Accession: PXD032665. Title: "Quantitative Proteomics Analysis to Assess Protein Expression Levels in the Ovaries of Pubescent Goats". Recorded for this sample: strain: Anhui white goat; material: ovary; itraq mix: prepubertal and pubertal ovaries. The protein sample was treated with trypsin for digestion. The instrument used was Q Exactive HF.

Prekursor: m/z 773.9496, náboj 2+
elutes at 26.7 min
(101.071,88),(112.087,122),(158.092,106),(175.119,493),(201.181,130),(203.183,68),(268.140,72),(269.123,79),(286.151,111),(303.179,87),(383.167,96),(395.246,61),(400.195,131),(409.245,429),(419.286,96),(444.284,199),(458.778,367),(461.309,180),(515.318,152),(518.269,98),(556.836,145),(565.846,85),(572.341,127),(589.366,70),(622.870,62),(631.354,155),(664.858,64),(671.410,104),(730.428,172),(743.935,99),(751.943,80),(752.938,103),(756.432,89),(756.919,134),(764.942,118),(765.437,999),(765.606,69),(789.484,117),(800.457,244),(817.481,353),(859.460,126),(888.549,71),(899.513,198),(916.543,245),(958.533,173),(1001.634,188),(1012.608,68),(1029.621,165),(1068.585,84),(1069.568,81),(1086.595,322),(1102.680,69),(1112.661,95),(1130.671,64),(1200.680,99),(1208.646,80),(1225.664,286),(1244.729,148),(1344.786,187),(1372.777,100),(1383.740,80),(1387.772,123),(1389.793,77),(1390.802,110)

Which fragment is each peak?
y1+ (175.119); y2+ (303.179); y4+ (518.269); y5+ (631.354); y6+ (730.428); y7+ (859.460); y8+ (958.533); y9+ (1086.595); b1+ (461.309); b2+ (589.366); b4+ (817.481); b5+ (916.543); b5++ (458.778); b6+ (1029.621); b6++ (515.318); b7+ (1130.671); b7++ (565.846); b8+ (1244.729); b8++ (622.870); b9+ (1372.777); y1-NH3+ (158.092); y2-NH3+ (286.151); y3-NH3+ (400.195); y9-H2O+ (1068.585); y9-NH3+ (1069.568); b2-NH3+ (572.341); b3-NH3+ (671.410); b4-NH3+ (800.457); b5-NH3+ (899.513); b6-NH3+ (1012.608); b7-H2O+ (1112.661); b7-H2O++ (556.836); a4+ (789.484); a6+ (1001.634); a9+ (1344.786); precursor-H2O++ (764.942); precursor-NH3++ (765.437); Q immonium (101.071); R-NH3 immonium (112.087)

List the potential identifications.
(+304.21)-RQVEVLTNQR
Match confidence: 99%

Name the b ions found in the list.
b1, b2, b4, b5, b6, b7, b8 and b9.

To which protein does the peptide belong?
Desmin (A0A8C2NWD5), residues 203 to 212; the same sequence is also encoded elsewhere (other genes: 3).